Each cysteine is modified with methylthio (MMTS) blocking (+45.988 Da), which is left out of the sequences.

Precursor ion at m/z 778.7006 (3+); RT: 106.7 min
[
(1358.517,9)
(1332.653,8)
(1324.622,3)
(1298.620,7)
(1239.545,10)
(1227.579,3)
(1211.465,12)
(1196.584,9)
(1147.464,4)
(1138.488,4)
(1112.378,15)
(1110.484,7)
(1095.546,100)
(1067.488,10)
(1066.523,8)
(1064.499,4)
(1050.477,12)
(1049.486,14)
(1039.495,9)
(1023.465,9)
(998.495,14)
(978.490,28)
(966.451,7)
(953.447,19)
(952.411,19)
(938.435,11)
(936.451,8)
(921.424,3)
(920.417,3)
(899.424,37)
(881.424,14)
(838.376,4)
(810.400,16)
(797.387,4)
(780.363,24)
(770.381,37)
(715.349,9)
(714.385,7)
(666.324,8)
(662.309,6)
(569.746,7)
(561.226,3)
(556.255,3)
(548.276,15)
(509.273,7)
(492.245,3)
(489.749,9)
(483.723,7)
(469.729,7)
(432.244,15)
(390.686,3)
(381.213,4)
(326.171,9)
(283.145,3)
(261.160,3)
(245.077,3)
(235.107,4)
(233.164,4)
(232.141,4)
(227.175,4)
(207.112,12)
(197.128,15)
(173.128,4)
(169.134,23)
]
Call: GDPPRDAENWTPVEGGFQYAK (strong)
Theoretical neutral mass: 2333.0713 Da
Mass error: +3.7 ppm
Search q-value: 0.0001
Residues the ladder does not order: G1-N9, G15-F17, Y19-K21
Peaks accounted for:
  169.134 int PV-CO
  197.128 int PV
  207.112 int YA-CO
  235.107 int YA
  326.171 int PVE
  381.213 y3
  492.245 y4-NH3
  509.273 y4
  548.276 y10++
  569.746 b10++
  666.324 int PPRDAE
  770.381 y7
  899.424 y8
  952.411 b9
  998.495 y9
  1095.546 y10
  1138.488 b10
  1196.584 y11
  1239.545 b11

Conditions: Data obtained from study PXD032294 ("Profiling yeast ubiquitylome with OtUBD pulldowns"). The sample was obtained from Saccharomyces cerevisiae. Experimental condition: material: whole cell lysate, affinity pulldown eluate; medium: YPD; time: mid-exponential phase. Digestion protease: trypsin. Source instrument: Q Exactive.